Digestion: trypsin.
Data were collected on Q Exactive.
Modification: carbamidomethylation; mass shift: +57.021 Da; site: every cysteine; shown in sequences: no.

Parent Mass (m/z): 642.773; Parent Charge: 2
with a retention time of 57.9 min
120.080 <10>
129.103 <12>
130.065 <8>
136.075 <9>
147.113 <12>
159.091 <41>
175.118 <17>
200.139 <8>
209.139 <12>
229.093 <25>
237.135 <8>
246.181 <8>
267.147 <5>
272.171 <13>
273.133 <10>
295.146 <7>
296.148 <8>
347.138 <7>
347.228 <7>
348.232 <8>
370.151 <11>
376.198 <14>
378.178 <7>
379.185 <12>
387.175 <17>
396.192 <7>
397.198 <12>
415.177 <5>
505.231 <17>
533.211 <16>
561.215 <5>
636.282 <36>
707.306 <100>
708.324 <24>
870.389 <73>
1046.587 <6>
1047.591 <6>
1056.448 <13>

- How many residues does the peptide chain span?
  The peptide is 11 residues long.

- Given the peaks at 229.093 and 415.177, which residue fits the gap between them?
  The difference is 186.084, which corresponds to tryptophan (W), residue mass 186.079.

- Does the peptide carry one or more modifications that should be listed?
  No, nothing to report.

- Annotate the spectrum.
  - y1 +R, 175.118
- y3 +NS, 376.198
- y4 +E, 505.231
- y5 +M, 636.282
- y6 +A, 707.306
- y7 +Y, 870.389
- y8 +W, 1056.448
- b3 +GGN, 229.093
- b4 +W, 415.177
- b5-NH3, 561.215
- a4, 387.175
- imm(Y), 136.075
- imm(W), 159.091

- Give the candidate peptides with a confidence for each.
  GGNWYAMENSR [99%]

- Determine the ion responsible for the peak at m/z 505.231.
  m/z: 505.231 | Ion: y4 | Description: the last 4 residues (ENSR), charge 1+

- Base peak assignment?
  m/z 707.306 = y6; the last 6 residues (AMENSR), charge 1+.

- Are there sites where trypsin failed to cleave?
  No.

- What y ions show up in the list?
  y1, y3, y4, y5, y6, y7 and y8.